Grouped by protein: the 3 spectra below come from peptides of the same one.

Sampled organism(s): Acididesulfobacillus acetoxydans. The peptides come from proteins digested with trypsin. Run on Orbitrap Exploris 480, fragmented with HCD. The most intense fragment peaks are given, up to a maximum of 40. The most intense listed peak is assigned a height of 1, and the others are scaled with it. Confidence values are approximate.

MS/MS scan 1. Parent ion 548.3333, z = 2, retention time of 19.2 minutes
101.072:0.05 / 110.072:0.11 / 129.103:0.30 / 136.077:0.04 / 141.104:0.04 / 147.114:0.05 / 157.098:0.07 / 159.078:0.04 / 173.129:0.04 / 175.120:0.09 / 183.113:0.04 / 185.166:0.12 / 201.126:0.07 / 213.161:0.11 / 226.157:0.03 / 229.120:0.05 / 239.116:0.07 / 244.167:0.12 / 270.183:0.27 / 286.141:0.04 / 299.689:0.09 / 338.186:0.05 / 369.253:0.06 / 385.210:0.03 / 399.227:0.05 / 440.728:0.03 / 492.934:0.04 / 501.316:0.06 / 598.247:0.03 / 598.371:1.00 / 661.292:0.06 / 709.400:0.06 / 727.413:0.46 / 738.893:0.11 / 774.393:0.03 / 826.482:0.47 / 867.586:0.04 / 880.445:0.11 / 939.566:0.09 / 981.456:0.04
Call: GVIVEPGAVVR - confident
Peak labels: 175.120 (y1); 501.316 (y5); 598.371 (y6); 299.689 (y6^2); 727.413 (y7); 826.482 (y8); 939.566 (y9); 157.098 (b2); 270.183 (b3); 369.253 (b4); 709.400 (y7-H2O); 129.103 (a2); 185.166 (internal VI-CO); 201.126 (internal VE-CO); 213.161 (internal VI); 229.120 (internal VE)

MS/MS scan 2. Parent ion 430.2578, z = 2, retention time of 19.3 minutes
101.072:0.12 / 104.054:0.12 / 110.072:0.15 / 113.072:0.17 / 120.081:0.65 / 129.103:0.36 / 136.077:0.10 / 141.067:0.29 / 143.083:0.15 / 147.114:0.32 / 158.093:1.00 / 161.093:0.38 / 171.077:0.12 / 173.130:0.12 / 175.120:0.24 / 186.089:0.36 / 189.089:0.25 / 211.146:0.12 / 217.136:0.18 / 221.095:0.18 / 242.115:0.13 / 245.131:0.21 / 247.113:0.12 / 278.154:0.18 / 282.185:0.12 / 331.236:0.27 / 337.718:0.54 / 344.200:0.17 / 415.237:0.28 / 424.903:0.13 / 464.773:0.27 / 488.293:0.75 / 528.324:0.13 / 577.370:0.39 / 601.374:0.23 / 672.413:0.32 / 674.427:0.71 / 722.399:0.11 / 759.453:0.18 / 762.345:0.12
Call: NAPFVALK - probable
Peak labels: 147.114 (y1); 331.236 (y3); 577.370 (y5); 674.427 (y6); 337.718 (y6^2); 186.089 (b2); 129.103 (y1-H2O); 158.093 (a2); 344.200 (internal PFV); 415.237 (internal APFV); 528.324 (internal PFVAL); 120.081 (immonium F)
Probable co-eluting peptide: TSALPLMK, charge 2, m/z 430.75; its peaks: 189.089 (b2); 278.154 (y2); 488.293 (y4); 601.374 (y5); 672.413 (y6); 759.453 (y7)

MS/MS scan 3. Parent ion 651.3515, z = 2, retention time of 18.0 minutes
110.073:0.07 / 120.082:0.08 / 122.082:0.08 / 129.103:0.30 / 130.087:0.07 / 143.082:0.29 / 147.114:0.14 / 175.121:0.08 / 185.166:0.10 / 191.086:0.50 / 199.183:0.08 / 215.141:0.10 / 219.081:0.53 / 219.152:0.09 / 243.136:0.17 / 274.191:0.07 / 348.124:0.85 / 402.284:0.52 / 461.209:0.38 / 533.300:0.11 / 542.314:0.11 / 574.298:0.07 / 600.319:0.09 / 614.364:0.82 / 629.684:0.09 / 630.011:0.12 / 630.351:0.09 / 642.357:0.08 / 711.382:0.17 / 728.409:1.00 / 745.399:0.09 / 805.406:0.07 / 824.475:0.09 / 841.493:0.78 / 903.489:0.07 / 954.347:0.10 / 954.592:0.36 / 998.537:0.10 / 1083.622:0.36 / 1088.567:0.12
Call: SMELLNPDVRK - confident
Peak labels: 147.114 (y1); 402.284 (y3); 614.364 (y5); 728.409 (y6); 841.493 (y7); 1083.622 (y9); 542.314 (y9^2); 219.081 (b2); 348.124 (b3); 461.209 (b4); 574.298 (b5); 129.103 (y1-H2O); 130.087 (y1-NH3); 711.382 (y6-NH3); 824.475 (y7-NH3); 191.086 (a2); 215.141 (internal EL-CO); 243.136 (internal EL)

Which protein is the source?
Glucose-1-phosphate adenylyltransferase (DEACI_0809, A0A8S0WHL3).

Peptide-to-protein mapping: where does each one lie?
SMELLNPDVRK (263-273), GVIVEPGAVVR (323-333), NAPFVALK (371-378).

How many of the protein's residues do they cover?
Of 382 residues, they cover 30 (8%).